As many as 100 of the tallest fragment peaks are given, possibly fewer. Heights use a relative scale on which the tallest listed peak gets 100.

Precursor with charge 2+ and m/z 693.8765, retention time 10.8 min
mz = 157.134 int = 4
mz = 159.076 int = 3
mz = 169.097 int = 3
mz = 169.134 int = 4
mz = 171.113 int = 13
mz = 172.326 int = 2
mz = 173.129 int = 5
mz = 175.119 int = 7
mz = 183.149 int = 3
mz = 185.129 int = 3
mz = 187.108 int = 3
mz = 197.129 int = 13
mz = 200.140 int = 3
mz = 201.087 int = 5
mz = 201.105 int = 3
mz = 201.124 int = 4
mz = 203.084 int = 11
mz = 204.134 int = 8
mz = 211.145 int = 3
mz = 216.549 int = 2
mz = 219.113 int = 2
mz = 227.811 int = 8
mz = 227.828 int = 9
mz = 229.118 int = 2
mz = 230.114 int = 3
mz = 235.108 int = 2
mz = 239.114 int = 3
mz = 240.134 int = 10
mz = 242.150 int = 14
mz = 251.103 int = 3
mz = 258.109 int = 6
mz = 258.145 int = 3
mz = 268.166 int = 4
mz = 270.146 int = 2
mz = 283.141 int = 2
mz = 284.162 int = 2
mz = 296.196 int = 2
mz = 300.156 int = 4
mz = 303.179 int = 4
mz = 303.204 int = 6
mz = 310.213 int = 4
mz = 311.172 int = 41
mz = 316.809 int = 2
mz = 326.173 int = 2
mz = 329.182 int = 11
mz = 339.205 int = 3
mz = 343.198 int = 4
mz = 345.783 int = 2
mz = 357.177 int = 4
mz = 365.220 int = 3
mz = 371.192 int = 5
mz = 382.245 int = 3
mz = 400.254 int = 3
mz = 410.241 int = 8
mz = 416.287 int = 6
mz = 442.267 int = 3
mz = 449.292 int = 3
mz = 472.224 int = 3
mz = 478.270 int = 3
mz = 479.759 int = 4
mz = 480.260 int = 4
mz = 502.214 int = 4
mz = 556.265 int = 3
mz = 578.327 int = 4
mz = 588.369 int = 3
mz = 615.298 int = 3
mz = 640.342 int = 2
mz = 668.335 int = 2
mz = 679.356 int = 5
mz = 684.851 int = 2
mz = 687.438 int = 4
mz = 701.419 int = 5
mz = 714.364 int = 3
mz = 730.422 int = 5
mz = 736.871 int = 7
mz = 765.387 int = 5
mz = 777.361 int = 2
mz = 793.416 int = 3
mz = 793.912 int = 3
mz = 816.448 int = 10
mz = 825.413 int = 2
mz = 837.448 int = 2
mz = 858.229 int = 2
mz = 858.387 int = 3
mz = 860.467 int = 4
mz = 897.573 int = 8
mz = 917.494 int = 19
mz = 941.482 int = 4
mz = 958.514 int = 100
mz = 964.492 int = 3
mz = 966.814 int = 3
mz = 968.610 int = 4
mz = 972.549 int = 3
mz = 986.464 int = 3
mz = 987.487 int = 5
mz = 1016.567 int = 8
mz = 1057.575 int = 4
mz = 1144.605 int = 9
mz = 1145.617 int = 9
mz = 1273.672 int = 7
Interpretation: IGAEVTDGDILVGK, 99%
Modified residues: none
Theoretical neutral mass: 1385.7402 Da
Error: -1.3 ppm
Neutral mass: 1385.738 Da
Order taken from the database: G8-D9, G13-K14
Peak assignments:
- y_9, 917.494
- b_3, 242.150
- b_2, 171.113
- y_8, 816.448
- y_11, 1145.617
- y_10, 1016.567
- y_2, 204.134
- y_13, 1273.672
- y_3, 303.204
- y_4, 416.287
- y_7, 701.419
- b_4, 371.192
- a_4, 343.198
- b_9, 858.387
- y_2-NH3, 187.108

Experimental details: Recorded for this sample: material: bacterial colonies isolated from retail chicken meat; medium: selective agar, microaerobic, 37 °C; extract: whole-cell lysate, in-gel trypsin digest. Digest: trypsin. The instrument was Orbitrap Exploris 240.